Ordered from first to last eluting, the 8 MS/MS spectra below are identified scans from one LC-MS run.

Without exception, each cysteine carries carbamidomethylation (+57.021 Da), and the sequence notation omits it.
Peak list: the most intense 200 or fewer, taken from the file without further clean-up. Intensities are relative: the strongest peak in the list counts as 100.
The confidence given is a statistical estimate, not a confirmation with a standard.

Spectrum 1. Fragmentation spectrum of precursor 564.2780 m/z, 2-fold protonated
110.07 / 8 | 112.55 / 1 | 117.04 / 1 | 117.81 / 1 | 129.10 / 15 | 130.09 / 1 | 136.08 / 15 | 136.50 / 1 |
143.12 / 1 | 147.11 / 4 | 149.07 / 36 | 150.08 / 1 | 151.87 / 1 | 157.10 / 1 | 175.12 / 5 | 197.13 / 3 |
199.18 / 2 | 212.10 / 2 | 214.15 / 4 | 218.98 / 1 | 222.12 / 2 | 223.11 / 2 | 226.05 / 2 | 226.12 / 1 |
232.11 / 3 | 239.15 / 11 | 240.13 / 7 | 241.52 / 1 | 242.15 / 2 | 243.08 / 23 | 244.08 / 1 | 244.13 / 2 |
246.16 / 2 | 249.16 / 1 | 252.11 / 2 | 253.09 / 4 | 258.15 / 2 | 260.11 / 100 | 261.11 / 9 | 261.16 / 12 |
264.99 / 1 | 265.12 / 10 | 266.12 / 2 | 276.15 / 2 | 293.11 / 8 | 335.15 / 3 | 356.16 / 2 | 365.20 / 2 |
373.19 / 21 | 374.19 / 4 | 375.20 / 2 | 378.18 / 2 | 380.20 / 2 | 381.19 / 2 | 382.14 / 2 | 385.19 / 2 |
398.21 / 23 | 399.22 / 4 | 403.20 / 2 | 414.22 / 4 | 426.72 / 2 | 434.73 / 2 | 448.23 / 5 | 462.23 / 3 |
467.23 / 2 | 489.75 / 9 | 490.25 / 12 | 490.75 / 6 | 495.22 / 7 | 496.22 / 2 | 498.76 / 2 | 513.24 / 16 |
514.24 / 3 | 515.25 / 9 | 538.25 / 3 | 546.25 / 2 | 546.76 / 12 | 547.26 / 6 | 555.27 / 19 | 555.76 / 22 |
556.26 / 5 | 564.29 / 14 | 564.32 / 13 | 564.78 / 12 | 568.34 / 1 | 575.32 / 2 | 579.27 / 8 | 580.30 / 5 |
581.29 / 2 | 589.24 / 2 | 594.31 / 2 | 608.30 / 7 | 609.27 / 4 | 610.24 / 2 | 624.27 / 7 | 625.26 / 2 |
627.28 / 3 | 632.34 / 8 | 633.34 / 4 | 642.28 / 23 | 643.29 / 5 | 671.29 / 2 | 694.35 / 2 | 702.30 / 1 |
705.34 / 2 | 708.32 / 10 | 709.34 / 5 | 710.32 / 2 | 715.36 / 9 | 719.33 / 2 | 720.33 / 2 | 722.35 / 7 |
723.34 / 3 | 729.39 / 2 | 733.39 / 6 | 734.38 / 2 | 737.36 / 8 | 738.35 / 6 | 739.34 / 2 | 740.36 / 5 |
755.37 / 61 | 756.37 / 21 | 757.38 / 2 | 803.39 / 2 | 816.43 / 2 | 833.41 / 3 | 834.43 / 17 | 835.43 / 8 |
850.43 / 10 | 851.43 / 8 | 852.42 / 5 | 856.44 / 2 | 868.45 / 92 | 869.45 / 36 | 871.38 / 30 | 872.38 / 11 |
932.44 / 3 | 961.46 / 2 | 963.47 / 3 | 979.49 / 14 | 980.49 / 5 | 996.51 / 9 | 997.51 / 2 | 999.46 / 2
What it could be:
- MQILEDHNK	secure
Mods: none
Calculated monoisotopic mass: 1126.5441 Da
Cleavages seen: 8 of 8
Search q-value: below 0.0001
Residues the ladder does not order: none
Peak identities:
ion	m/z
y1	147.11
y2	261.16
y3	398.21
y4	513.24
y5	642.28
y6	755.37
y6^2+	378.18
y7	868.45
y7^2+	434.73
y8	996.51
y8^2+	498.76
b2	260.11
b3	373.19
y1-H2O	129.10
y1-NH3	130.09
y2-NH3	244.13
y3-H2O	380.20
y3-NH3	381.19
y5-H2O	624.27
y5-NH3	625.26
y6-H2O	737.36
y7-H2O	850.43
y8-NH3	979.49
y8-H2O^2+	489.75
y8-NH3^2+	490.25
b2-NH3	243.08
b3-NH3	356.16
a2	232.11
p-NH3^2+	555.76
int. QI-CO	214.15
int. QI	242.15
int. HN	252.11
int. DH	253.09
int. EDH	382.14
int. LEDH	495.22
Imm-H	110.07
b2-NH3 M+1	244.08
b2 M+1	261.11
b3 M+1	374.19
y3 M+1	399.22
y8-NH3^2+ M+1	490.75
y4 M+1	514.24
p-NH3^2+ M+1	556.26
y5 M+1	643.29
y6 M+1	756.37
y7 M+1	869.45
y8-NH3 M+1	980.49
y8 M+1	997.51
Likely interfering peptide: QKYEMLCR, charge 2, m/z 564.27; its peaks: y1 175.12, y2 335.15, y3 448.23, y4 579.27, y5 708.32, y6 871.38

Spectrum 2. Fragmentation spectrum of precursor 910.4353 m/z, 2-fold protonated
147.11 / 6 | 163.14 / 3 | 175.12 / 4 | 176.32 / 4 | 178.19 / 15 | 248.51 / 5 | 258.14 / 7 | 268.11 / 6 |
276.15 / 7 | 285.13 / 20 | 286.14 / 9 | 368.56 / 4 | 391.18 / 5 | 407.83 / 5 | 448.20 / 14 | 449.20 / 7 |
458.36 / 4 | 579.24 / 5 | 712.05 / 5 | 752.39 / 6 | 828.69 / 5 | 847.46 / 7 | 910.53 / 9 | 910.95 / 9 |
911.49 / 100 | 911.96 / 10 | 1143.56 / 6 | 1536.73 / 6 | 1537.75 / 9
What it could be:
- FHYMVHTSLDVVDEK	probable
Mods: none
Calculated monoisotopic mass: 1818.8611 Da
Cleavages seen: 6 of 14
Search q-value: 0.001
Species: Homo sapiens
Residues the ladder does not order: F1-H2, V5-V12
Peak identities:
ion	m/z
y1	147.11
y2	276.15
y3	391.18
b2	285.13
b3	448.20
b4	579.24
y2-H2O	258.14
b3 M+1	449.20

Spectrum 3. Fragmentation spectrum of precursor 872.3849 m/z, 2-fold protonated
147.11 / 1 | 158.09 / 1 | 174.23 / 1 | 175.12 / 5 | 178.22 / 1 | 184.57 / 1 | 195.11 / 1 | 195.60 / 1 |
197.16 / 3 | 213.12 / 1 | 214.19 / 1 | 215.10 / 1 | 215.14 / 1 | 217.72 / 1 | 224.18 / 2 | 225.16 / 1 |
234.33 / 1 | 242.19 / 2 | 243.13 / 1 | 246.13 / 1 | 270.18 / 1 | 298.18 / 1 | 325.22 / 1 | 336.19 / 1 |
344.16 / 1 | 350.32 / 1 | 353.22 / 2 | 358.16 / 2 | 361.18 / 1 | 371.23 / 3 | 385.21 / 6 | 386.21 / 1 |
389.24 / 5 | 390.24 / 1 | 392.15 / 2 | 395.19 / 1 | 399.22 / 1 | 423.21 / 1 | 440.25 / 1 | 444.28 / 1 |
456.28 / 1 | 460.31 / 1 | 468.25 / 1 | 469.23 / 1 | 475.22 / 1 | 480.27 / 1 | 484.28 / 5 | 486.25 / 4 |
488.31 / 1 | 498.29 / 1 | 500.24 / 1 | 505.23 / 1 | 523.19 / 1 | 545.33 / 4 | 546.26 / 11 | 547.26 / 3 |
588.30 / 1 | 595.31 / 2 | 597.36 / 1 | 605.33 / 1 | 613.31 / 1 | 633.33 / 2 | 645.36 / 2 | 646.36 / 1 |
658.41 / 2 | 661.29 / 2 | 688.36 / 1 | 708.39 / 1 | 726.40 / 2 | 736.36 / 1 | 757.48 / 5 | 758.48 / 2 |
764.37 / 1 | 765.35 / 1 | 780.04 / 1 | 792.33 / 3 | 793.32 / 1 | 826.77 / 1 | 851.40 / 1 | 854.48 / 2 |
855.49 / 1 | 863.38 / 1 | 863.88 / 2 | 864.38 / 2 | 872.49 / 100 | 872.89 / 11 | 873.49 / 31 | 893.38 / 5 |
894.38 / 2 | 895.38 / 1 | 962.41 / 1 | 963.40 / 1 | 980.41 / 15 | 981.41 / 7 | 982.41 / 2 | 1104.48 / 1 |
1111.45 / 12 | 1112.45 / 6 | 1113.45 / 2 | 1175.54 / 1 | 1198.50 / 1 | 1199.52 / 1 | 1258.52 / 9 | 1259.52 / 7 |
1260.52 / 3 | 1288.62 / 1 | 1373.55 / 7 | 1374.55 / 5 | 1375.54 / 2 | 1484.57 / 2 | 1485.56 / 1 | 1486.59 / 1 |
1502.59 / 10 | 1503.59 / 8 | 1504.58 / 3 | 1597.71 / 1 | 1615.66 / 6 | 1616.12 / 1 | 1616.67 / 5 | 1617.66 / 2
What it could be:
- KLEDFMSTMDANGER	secure
Mods: none
Calculated monoisotopic mass: 1742.7604 Da
Cleavages seen: 13 of 14
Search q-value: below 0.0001
Species: Homo sapiens
Residues the ladder does not order: G13-E14
Peak identities:
ion	m/z
y1	175.12
y3	361.18
y4	475.22
y5	546.26
y6	661.29
y7	792.33
y8	893.38
y9	980.41
y10	1111.45
y11	1258.52
y12	1373.55
y13	1502.59
y14	1615.66
b2	242.19
b3	371.23
b4	486.25
b5	633.33
b6	764.37
b7	851.40
b10	1198.50
y1-NH3	158.09
y3-NH3	344.16
y13-H2O	1484.57
b2-H2O	224.18
b2-NH3	225.16
b3-H2O	353.22
b4-H2O	468.25
b4-NH3	469.23
a2	214.19
a5	605.33
p-H2O^2+	863.38
p-NH3^2+	863.88
int. LE-CO	215.14
int. LE	243.13
int. LED	358.16
int. EDF	392.15
int. LEDF	505.23
int. EDFM	523.19
y5 M+1	547.26
p-NH3^2+ M+1	864.38
y8 M+1	894.38
y8 M+2	895.38
y9 M+1	981.41
y9 M+2	982.41
y10 M+1	1112.45
y10 M+2	1113.45
y11 M+1	1259.52
y11 M+2	1260.52
y12 M+1	1374.55
y12 M+2	1375.54
y13-H2O M+1	1485.56
y13 M+1	1503.59
y14 M+1	1616.67
y14 M+2	1617.66

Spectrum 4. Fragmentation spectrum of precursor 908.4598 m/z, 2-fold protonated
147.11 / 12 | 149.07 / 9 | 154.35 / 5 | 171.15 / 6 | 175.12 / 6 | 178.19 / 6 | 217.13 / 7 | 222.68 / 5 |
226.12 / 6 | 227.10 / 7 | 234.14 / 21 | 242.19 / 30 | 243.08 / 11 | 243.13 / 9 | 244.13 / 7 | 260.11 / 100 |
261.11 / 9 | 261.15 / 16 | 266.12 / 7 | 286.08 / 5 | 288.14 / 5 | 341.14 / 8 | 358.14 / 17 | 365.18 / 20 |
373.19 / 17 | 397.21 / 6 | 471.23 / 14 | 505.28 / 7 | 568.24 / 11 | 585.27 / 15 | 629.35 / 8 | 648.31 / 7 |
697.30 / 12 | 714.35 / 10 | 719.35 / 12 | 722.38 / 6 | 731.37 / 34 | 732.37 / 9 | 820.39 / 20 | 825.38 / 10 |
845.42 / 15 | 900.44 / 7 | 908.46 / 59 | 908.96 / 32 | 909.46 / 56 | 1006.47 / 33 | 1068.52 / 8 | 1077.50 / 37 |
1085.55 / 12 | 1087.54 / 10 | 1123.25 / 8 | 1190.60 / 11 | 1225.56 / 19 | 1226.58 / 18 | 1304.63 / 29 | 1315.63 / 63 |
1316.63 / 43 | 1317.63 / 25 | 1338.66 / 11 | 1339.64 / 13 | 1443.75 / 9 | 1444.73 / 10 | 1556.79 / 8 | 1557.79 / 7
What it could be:
- MQLKPMEINPEMLNK	secure
Mods: none
Calculated monoisotopic mass: 1814.9093 Da
Cleavages seen: 9 of 14
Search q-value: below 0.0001
Species: Homo sapiens
Residues the ladder does not order: M1-Q2, P5-M6, E7-I8, P10-E11, M12-L13
Peak identities:
ion	m/z
y1	147.11
y2	261.15
y4	505.28
y6	731.37
y7	845.42
y9	1087.54
y11	1315.63
b2	260.11
b3	373.19
b9	1085.55
y2-NH3	244.13
b2-NH3	243.08
b9-NH3	1068.52
p^2+	908.46
int. PE	227.10
int. LK	242.19
int. EI	243.13
int. NPE	341.14
int. PME	358.14
int. PMEI	471.23
int. PMEIN	585.27
b2 M+1	261.11
p^2+ M+1	908.96
p^2+ M+2	909.46
y11 M+1	1316.63
y11 M+2	1317.63

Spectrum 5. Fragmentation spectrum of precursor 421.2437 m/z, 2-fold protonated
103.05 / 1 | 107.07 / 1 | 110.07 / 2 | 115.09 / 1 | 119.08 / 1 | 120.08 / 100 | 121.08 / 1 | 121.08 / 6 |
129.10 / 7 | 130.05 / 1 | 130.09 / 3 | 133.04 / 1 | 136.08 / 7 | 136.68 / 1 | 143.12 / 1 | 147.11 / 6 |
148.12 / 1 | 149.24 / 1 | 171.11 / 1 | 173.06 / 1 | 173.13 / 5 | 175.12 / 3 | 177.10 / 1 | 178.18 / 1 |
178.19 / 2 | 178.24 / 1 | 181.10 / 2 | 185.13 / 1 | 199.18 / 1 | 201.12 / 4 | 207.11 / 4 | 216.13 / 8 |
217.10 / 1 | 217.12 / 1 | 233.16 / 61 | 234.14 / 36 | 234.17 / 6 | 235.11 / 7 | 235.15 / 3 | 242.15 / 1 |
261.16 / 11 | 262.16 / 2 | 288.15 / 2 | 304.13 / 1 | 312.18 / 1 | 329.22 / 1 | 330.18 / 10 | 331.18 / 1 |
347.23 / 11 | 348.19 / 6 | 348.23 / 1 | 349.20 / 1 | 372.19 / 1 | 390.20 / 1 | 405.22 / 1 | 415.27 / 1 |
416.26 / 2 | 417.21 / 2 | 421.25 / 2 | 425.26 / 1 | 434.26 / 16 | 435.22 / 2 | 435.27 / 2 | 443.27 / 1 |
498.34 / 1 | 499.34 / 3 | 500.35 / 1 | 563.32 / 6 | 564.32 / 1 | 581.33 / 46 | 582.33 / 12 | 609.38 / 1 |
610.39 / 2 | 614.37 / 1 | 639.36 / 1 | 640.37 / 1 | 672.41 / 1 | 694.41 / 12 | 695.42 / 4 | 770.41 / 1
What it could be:
- FLFSISK	probable
- FLFSLSK	outside chance
Mods: none
Calculated monoisotopic mass: 840.4745 Da
Cleavages seen: 6 of 6
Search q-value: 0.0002
Residues the ladder does not order: none
Peak identities for the leading candidate:
ion	m/z
y1	147.11
y2	234.14
y3	347.23
y4	434.26
y5	581.33
y6	694.41
b2	261.16
y1-H2O	129.10
y1-NH3	130.09
y2-H2O	216.13
y2-NH3	217.12
y3-H2O	329.22
y5-H2O	563.32
a2	233.16
int. SI-CO	173.13
int. SI	201.12
int. FS-CO	207.11
int. FS-H2O	217.10
int. FS	235.11
int. SIS	288.15
int. LFS-H2O	330.18
int. LFS	348.19
int. FSIS	435.22
Imm-F	120.08
Imm-F M+1	121.08
y1 M+1	148.12
a2 M+1	234.17
y2 M+1	235.15
b2 M+1	262.16
int. LFS-H2O M+1	331.18
y3 M+1	348.23
int. LFS M+1	349.20
y5-H2O M+1	564.32
y5 M+1	582.33
y6 M+1	695.42

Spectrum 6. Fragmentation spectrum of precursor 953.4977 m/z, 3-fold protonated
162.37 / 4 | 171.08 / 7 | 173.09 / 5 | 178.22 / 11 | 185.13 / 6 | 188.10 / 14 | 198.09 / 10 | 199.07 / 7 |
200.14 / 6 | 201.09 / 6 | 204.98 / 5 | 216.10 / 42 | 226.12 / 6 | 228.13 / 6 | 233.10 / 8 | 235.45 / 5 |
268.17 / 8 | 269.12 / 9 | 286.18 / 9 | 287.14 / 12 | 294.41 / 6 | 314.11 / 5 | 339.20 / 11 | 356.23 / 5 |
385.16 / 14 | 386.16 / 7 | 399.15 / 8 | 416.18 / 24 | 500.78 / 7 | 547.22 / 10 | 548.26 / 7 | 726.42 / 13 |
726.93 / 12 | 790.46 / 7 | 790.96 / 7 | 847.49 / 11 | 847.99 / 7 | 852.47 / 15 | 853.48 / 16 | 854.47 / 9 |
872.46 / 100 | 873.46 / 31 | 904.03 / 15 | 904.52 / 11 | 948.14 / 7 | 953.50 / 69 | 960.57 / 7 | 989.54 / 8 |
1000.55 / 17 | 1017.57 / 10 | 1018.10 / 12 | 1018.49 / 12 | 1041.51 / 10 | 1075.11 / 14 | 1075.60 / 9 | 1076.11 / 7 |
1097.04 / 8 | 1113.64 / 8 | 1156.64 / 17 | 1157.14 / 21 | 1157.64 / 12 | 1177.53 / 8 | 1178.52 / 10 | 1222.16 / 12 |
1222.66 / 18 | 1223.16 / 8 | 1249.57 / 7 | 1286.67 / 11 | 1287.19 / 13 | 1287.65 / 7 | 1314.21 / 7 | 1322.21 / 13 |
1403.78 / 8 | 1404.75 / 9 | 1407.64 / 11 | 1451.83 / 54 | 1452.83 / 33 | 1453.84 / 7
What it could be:
- NTAEMYDNILNKPLQLKPNITNSAR	secure
Mods: none
Calculated monoisotopic mass: 2857.4756 Da
Cleavages seen: 12 of 24
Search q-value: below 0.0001
Species: Homo sapiens
Residues the ladder does not order: N1-T2, D7-N8, N11-K12, P13-Q15, P18-R25
Peak identities:
ion	m/z
y8	872.46
y9	1000.55
y9^2+	500.78
y10	1113.64
y13	1451.83
y13^2+	726.42
y15^2+	847.49
y16^2+	904.03
y17^2+	960.57
y19^2+	1075.11
y20^2+	1156.64
y21^2+	1222.16
y22^2+	1286.67
y23^2+	1322.21
b2	216.10
b3	287.14
b4	416.18
b5	547.22
b2-H2O	198.09
b2-NH3	199.07
b3-H2O	269.12
b4-NH3	399.15
a2	188.10
p^3+	953.50
int. TA	173.09
int. NI-CO	200.14
int. AE	201.09
int. NI	228.13
int. PLQ	339.20
y15^2+ M+1	847.99
y8 M+1	873.46
y20^2+ M+1	1157.14
y20^2+ M+2	1157.64
y21^2+ M+1	1222.66
y21^2+ M+2	1223.16
y13 M+1	1452.83
y13 M+2	1453.84

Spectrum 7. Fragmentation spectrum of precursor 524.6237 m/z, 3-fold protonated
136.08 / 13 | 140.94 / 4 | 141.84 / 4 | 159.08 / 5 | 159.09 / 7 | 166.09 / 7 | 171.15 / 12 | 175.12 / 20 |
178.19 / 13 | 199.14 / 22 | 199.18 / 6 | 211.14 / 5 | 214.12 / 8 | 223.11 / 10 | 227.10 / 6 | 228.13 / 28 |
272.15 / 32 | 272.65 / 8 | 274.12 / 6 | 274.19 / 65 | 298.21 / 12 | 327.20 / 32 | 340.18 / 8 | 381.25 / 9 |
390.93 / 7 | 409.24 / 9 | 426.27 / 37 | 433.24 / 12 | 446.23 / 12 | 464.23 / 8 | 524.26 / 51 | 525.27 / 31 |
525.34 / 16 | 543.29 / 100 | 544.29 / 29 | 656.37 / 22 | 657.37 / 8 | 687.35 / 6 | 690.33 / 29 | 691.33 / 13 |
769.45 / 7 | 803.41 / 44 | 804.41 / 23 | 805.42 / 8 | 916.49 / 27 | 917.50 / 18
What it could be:
- KMGFPEIILPGDVR	secure
Mods: none
Calculated monoisotopic mass: 1570.8541 Da
Cleavages seen: 8 of 13
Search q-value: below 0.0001
Species: Homo sapiens
Residues the ladder does not order: K1-F4, P5-E6, G11-D12
Peak identities:
ion	m/z
y1	175.12
y2	274.19
y4	446.23
y5	543.29
y5^2+	272.15
y6	656.37
y7	769.45
b4	464.23
b6	690.33
b7	803.41
b8	916.49
int. LP	211.14
int. PE	227.10
int. PEI	340.18
int. ILPG	381.25
y5^2+ M+1	272.65
y5 M+1	544.29
b6 M+1	691.33
b7 M+1	804.41
b7 M+2	805.42
b8 M+1	917.50

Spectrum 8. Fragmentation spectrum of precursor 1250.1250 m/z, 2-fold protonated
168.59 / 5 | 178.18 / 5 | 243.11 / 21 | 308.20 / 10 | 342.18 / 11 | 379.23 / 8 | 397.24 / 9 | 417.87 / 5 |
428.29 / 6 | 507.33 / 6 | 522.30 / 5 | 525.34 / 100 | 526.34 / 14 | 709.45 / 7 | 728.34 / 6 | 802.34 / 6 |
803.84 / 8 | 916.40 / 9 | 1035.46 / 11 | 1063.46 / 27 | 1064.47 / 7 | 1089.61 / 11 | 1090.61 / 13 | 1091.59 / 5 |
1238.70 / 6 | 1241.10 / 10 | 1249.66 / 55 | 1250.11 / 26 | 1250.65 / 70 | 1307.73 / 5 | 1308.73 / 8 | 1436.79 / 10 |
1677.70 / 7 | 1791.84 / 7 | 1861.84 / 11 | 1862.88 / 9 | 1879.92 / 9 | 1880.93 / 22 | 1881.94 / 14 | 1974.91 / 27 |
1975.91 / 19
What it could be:
- HGPDTFFNFPGCSAAAIALPPIAK	probable
Mods: only the fixed ones
Calculated monoisotopic mass: 2498.2417 Da
Cleavages seen: 9 of 23
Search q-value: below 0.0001
Species: Homo sapiens
Residues the ladder does not order: H1-F7, P10-A15, P21-K24
Peak identities:
ion	m/z
y4	428.29
y5	525.34
y7	709.45
y15	1436.79
b7	802.34
b8	916.40
b9	1063.46
b15^2+	803.84
b16	1677.70
b18	1861.84
b19	1974.91
p-H2O^2+	1241.10
int. LPP	308.20
int. ALPP	379.23
y5 M+1	526.34
b9 M+1	1064.47
b19 M+1	1975.91

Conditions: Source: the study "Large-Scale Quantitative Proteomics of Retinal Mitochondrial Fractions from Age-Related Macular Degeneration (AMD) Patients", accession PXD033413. In terms of species, the sample is from Homo sapiens. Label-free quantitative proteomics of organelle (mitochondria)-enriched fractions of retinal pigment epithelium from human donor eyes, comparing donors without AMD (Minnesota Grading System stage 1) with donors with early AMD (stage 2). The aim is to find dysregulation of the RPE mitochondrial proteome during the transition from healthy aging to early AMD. Sample details: material: retinal pigment epithelium, organelle-enriched fraction; clinical group: early AMD (Minnesota Grading System stage 2). The protein sample was treated with trypsin for digestion. Instrument used: Orbitrap Fusion Lumos.